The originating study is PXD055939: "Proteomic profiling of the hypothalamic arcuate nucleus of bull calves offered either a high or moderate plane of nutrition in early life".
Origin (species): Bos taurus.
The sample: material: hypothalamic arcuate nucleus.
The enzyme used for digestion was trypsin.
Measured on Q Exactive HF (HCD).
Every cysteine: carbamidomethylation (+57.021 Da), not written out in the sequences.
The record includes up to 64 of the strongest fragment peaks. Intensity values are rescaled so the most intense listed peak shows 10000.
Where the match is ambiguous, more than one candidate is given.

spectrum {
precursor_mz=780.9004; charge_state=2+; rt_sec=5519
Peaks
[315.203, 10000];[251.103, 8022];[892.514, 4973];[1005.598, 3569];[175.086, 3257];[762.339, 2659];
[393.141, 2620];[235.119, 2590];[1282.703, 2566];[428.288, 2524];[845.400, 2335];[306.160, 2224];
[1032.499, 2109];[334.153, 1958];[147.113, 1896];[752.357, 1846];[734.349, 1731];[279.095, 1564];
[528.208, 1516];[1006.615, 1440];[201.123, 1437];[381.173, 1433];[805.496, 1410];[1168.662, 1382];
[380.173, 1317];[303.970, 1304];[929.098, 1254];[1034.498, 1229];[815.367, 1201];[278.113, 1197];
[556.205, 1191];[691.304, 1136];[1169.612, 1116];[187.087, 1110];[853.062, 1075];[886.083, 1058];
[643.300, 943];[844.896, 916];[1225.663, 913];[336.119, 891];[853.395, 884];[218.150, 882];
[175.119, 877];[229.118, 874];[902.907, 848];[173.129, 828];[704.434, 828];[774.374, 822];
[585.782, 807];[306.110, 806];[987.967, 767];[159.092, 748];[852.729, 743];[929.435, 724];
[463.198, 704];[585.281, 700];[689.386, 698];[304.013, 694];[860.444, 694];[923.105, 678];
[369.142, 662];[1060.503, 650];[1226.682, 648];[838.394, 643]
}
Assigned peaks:
mz,ion
147.113,y1 +K
218.150,y2 +A
315.203,y3 +P
428.288,y4 +L
704.434,y6 +YL
892.514,y8 +ST
1005.598,y9 +L
1168.662,y10 +Y
1282.703,y12 +GG
279.095,b2 +DY
336.119,b3 +G
393.141,b4 +G
556.205,b5 +Y
201.123,y2-NH3
251.103,a2
528.208,a5
278.113,internal YGG
Suggested sequence: DYGGYLSTYLLPAK - high
Chemical formula: C74H109N15O22
Bonds covered: 10 of 13
From protein: A-type potassium channel modulatory protein DPP6 (DPP6, P42659)
Species: Bos taurus
Precursor neutral mass: 1559.786 Da
Stretches of unproven order: D1-Y2, S7-T8, Y9-L10